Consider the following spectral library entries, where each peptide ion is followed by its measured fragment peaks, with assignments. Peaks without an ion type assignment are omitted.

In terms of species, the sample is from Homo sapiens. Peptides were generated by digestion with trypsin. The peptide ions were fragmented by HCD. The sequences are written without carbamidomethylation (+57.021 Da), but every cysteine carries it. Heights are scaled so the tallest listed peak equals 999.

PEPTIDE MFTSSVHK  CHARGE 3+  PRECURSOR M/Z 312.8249
110.071;305 H immonium
120.081;999 F immonium
129.102;69 y1-H2O
130.086;70 y1-NH3
142.590;27 y2++
147.113;86 y1
161.092;82 int TS-CO
171.077;24 int TS-H2O
189.087;38 int TS
209.140;19 int VH-CO
221.128;216 int FT-CO
231.113;42 int FT-H2O
237.135;84 int VH
249.124;58 int FT
251.121;233 a2
266.161;255 y2-H2O
279.117;29 b2
279.156;30 y5++
284.172;495 y2
306.156;40 int SVH-H2O
324.167;71 int SVH
329.679;22 y6++
383.240;80 y3
411.198;100 int SSVH
452.261;28 y4-H2O
470.272;161 y4
539.293;46 y5-H2O
557.304;340 y5
640.341;38 y6-H2O
658.352;203 y6
Match confidence: 0.99